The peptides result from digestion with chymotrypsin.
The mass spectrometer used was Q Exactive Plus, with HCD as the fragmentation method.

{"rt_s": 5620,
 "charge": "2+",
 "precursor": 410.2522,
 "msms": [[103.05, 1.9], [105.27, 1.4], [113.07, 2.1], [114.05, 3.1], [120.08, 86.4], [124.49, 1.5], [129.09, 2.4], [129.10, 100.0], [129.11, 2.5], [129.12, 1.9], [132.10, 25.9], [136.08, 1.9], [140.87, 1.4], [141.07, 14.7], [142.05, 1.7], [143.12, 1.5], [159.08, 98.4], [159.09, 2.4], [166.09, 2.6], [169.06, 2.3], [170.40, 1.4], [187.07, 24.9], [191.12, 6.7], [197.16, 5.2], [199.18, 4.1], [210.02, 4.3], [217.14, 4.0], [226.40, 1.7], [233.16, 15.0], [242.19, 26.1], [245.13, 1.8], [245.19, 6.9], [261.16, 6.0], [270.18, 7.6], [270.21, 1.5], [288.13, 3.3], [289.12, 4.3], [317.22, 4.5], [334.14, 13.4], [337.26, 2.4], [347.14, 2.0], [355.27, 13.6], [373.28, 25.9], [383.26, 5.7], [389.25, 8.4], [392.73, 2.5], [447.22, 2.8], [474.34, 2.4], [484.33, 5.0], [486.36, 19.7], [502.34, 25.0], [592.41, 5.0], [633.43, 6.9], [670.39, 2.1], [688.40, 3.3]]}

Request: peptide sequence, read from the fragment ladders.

The neutral mass calculated from the precursor m/z 410.2522 and charge 2+ is 818.490 Da.

The y ions, taken from the C-terminus, build up from water plus a proton (19.018):
y1 132.10: +113.08 = L/I
y2 245.19: +113.09 = L/I
y3 373.28: +128.09 = K
y4 486.36: +113.08 = L/I
y5 633.43: +147.07 = F
Interval from the last y ion to the full peptide (MH+): 186.07 = a gap that could be W, or A + D, or E + G

b ions read from the N-terminal end; the starting point is a proton (1.007):
b 187.07: +186.06 = a gap that could be W, or A + D, or E + G
b 334.14: +147.07 = F
b 447.22: +113.08 = L/I
b 688.40: +241.18 = a gap that could be K + L/I
From the last b ion to the whole peptide (MH+ - H2O): 113.09 = L/I

Putting the steps together: [186.06 Da]FLKLL. This is not a full sequence. Each L may be isoleucine.

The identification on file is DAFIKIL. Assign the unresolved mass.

The gap of 186.06 is DA, calculated 186.064.
Its calculated mass is 818.490 Da, and the precursor gives 818.490.

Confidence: 0.99
Annotated peaks: {"159.08": "a2", "120.08": "immonium F", "242.19": "int IK", "373.28": "y3", "132.10": "y1", "502.34": "int FIKI", "187.07": "b2", "486.36": "y4", "233.16": "int FI-CO", "355.27": "y3-H2O", "334.14": "b3", "389.25": "int FIK", "245.19": "y2", "633.43": "y5", "261.16": "int FI", "317.22": "y5(2+)", "688.40": "b6", "447.22": "b4", "169.06": "b2-H2O", "670.39": "b6-H2O"}